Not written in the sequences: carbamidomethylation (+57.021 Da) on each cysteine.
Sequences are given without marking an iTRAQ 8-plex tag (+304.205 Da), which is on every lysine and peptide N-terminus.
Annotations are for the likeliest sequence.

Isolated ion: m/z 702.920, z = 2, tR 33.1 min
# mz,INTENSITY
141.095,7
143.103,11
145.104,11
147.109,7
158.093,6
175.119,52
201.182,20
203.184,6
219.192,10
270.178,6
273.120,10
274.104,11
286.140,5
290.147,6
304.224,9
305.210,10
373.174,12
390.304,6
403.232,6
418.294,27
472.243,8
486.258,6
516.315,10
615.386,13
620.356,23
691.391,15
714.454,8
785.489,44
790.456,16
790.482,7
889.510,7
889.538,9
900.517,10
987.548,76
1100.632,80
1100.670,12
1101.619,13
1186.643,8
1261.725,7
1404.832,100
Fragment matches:
175.119	y1
290.147	y2
403.232	y3
516.315	y4
615.386	y5
714.454	y6
785.489	y7
900.517	y8
987.548	y9
418.294	b1
620.356	b3
691.391	b4
790.456	b5
889.538	b6
158.093	y1-NH3
273.120	y2-NH3
390.304	a1
1404.832	precursor
274.104	SDA internal
286.140	DAV internal
373.174	SDAV internal
Top candidate: ISDAVVLIDR, near certain, 99%
Modified residues: only the fixed ones
Molecular formula: C55[13C]7H109N16[15N]O19
Calculated mass: 1403.8291 Da
Explained intensity: 66%
Cleavages seen: 9 of 9
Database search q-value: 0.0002
Measured neutral mass: 1403.825 Da
Order not shown by the fragments: none

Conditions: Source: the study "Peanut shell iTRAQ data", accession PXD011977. This sample is of Arachis hypogaea origin. Conditions of this sample: run type: fraction series; material: shell; extract: high-pH reversed-phase peptide fraction; itraq channels: mixed treatment conditions. The protein sample was treated with trypsin for digestion. Acquired on TripleTOF 5600.